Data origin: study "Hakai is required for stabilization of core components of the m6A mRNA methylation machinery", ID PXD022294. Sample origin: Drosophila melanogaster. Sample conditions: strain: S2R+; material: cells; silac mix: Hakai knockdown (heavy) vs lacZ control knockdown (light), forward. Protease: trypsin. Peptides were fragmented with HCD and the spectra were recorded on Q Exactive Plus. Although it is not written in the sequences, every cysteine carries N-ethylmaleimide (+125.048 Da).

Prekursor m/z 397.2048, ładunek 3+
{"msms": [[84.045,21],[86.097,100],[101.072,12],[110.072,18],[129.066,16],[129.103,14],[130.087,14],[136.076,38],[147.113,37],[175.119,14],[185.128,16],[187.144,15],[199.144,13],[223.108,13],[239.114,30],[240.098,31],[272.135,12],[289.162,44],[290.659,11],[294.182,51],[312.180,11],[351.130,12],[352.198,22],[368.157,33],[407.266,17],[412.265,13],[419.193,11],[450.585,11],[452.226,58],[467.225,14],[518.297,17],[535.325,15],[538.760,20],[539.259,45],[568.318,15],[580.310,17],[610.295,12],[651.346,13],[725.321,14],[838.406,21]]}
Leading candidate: LTHLDASYNR, probability 99%
Modifications: none
Formula: C51H80N16O17
Precursor mass error: +3.2 ppm
Intensity explained: 57%
Bond coverage: 8 of 9
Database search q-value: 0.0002
Neutral mass: 1188.593 Da
Residues the ladder does not order: T2-H3
Fragment annotation: 175.119 -> y1, 289.162 -> y2, 452.226 -> y3, 539.259 -> y4, 610.295 -> y5, 725.321 -> y6, 838.406 -> y7, 538.760 -> y9++, 352.198 -> b3, 580.310 -> b5, 290.659 -> b5++, 651.346 -> b6, 272.135 -> y2-NH3, 187.144 -> a2, 239.114 -> TH internal, 467.225 -> THLD internal, 86.097 -> imm. L/I, 110.072 -> imm. H, 136.076 -> imm. Y